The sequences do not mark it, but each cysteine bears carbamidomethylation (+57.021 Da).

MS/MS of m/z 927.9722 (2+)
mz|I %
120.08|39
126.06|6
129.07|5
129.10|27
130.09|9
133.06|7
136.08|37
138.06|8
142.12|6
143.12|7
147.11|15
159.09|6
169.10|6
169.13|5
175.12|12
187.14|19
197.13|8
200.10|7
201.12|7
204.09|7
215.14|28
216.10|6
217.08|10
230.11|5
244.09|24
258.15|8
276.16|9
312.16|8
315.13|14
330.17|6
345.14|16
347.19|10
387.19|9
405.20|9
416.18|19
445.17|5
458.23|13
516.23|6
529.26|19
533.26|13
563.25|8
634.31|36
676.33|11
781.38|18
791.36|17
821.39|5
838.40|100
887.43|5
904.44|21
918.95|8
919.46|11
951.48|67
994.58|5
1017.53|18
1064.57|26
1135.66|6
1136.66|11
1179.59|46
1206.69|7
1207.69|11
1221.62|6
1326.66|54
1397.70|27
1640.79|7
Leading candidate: ITDQAFDILGFTQEEK
Assignment confidence: weak, 50%
Other candidates: LTDQAFDILGFTQEEK, weak, 50%
The sequence fits with Ile and with Leu.
Measured neutral mass: 1853.930 Da
Interpreted peaks under the best match: 120.08 imm F, 129.10 y1-H2O, 130.09 y1-NH3, 147.11 y1, 187.14 a2, 197.13 b2-H2O, 200.10 int QA, 215.14 b2, 216.10 int DQ-CO, 217.08 int TD, 230.11 int TQ, 244.09 int DQ, 258.15 y2-H2O, 276.16 y2, 312.16 b3-H2O, 315.13 int DQA, 330.17 b3, 345.14 int TDQ, 387.19 y3-H2O, 405.20 y3, 416.18 int TDQA, 458.23 b4, 516.23 y4-NH3, 529.26 b5, 533.26 y4, 634.31 y5, 676.33 b6, 781.38 y6, 791.36 b7, 838.40 y7, 904.44 b8, 918.95 parent-H2O^2+, 919.46 parent-NH3^2+, 951.48 y8, 1017.53 b9, 1064.57 y9, 1179.59 y10, 1221.62 b11, 1326.66 y11, 1397.70 y12, 1640.79 y14

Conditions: Sample species: Bombyx mori. The sample: extract: HILIC glycopeptide enrichment, trypsin in-solution digest. The proteins were cleaved with trypsin. Acquisition details: instrument Q Exactive HF, fragmentation HCD.